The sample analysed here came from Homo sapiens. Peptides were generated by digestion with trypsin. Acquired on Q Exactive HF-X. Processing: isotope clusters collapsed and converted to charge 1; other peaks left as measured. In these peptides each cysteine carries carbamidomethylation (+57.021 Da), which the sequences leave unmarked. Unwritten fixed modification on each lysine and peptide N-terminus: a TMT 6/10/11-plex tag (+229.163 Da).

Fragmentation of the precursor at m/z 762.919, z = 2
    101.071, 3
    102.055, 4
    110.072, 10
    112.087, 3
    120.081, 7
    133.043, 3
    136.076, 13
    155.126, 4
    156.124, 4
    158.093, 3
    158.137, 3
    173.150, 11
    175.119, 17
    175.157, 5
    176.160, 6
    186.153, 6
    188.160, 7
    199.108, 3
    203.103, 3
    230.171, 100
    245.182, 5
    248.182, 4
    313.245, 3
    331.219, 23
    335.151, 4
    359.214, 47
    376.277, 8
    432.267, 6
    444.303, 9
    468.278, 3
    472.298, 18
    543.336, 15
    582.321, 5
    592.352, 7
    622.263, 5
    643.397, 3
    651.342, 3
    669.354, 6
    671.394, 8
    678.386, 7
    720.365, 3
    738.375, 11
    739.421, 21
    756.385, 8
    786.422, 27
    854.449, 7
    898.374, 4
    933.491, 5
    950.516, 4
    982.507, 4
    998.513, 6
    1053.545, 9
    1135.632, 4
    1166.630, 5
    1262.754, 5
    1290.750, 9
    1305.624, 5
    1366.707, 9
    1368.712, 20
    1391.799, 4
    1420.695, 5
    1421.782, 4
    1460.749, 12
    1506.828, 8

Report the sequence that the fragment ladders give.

The neutral mass is 1523.823 Da for the 2+ precursor at m/z 762.919.

y series (read from the C-terminus; start 19.018, water plus a proton):
y? 592.352: +573.334 = an unread stretch
y? 739.421: +147.069 = F
y? 854.449: +115.028 = D
y? 982.507: +128.058 = Q
y? 1053.545: +71.038 = A
y? 1166.630: +113.085 = L/I
From the last y ion up to MH+: 358.20 = E with the terminal +229.16

b series from the N-terminal end, starting value H+ (1.007):
b1 359.214: +358.207 = E with the terminal +229.16
b2 472.298: +113.084 = L/I
b3 543.336: +71.038 = A
b4 671.394: +128.058 = Q
b5 786.422: +115.028 = D
b6 933.491: +147.069 = F
b7 1290.750: +357.259 = K(+229.16)
b8 1391.799: +101.049 = T
The last b ion falls 115.02 short of MH+ minus water, which corresponds to D

matched_peptide = EIAQDFKTD; calculated_mass = 1523.824 Da. The mass differences alone cannot distinguish L from I.

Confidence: confident
Ion assignments: whole tag at 230.171, b1 at 359.214, b5 at 786.422, a1 at 331.219, y4 at 739.421, b2 at 472.298, b3 at 543.336, b7 at 1290.750, y7 at 1053.545, a2 at 444.303, b4 at 671.394, y5 at 854.449, imm F at 120.081, y3 at 592.352, y8 at 1166.630, a7 at 1262.754, b6 at 933.491, imm E at 102.055, y6 at 982.507, b8 at 1391.799, imm Q at 101.071, a4 at 643.397